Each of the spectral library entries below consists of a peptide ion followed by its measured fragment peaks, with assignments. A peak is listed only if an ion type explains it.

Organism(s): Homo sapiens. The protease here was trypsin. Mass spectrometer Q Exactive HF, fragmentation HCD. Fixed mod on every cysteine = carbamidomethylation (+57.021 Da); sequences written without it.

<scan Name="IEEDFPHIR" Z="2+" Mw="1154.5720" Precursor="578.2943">
<mz_array>110.071 120.081 175.119 215.138 243.133 522.314 669.385 784.409 913.460 1024.485 1042.497</mz_array>
<intensity_array>18.0 38.7 42.0 100.0 86.6 99.8 87.7 45.5 76.2 13.9 55.0</intensity_array>
<assignment>"imm(H)" "imm(F)" "y1" "a2" "b2" "y4" "y5" "y6" "y7" "y8-H2O" "y8"</assignment>
</scan>
Chance of being right: 0.99

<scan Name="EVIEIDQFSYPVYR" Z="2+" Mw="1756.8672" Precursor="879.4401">
<mz_array>120.082 136.076 175.120 201.124 215.137 229.118 243.135 342.204 471.244 534.303 784.386 1059.508 1174.541</mz_array>
<intensity_array>57.4 85.7 49.6 88.4 48.5 70.3 77.9 65.2 41.5 61.1 67.9 53.2 100.0</intensity_array>
<assignment>"imm(F)" "imm(Y)" "y1" "a2" "int(IE-CO)" "b2" "int(IE)" "b3" "b4" "y4" "y6" "y8" "y9"</assignment>
</scan>
Chance of being right: 0.99

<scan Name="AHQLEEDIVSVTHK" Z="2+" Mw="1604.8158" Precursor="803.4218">
<mz_array>110.072 129.102 181.108 209.103 239.112 266.124 266.159 284.172 337.162 385.219 450.245 571.315 579.288 670.391 767.893 823.359 1035.507 1156.574 1269.652 1380.689 1397.704</mz_array>
<intensity_array>23.5 7.5 14.2 100.0 6.9 7.6 6.7 11.3 47.0 18.0 8.9 15.8 8.9 10.6 7.4 7.9 6.7 9.0 18.1 9.6 11.0</intensity_array>
<assignment>"imm(H)" "y1-H2O" "a2" "b2" "int(TH)" "int(HQ)" "y2-H2O" "y2" "b3" "y3" "b4" "y5" "b5" "y6" "y13^2" "b7" "b9" "y10" "y11" "y12-NH3" "y12"</assignment>
</scan>
Chance of being right: 0.90